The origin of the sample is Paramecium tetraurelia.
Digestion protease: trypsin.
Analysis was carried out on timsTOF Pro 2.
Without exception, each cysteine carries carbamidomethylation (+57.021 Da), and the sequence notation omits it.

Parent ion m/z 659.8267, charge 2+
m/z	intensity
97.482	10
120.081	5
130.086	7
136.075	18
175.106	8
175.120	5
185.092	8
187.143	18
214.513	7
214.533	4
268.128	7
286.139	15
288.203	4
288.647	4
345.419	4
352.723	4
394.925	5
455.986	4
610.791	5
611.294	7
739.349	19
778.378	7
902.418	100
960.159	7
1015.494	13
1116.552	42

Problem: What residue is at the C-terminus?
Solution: R, that is, arginine.

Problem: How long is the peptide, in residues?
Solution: Peptide length = 10 residues.

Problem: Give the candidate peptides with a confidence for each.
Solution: TTTIYQCYIR, probability 99%

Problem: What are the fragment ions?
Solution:
- 136.075: imm(Y)
- 175.106: a2
- 175.120: y1
- 185.092: b2-H2O
- 286.139: b3-H2O
- 288.203: y2
- 611.294: y4
- 739.349: y5
- 902.418: y6
- 1015.494: y7
- 1116.552: y8

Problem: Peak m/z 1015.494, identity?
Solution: mz=1015.494; ion=y7; description=the last 7 residues (IYQCYIR), charge 1+

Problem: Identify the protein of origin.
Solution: Uncharacterized protein (GSPATT00039636001, A0DLT7), residues 572 to 581.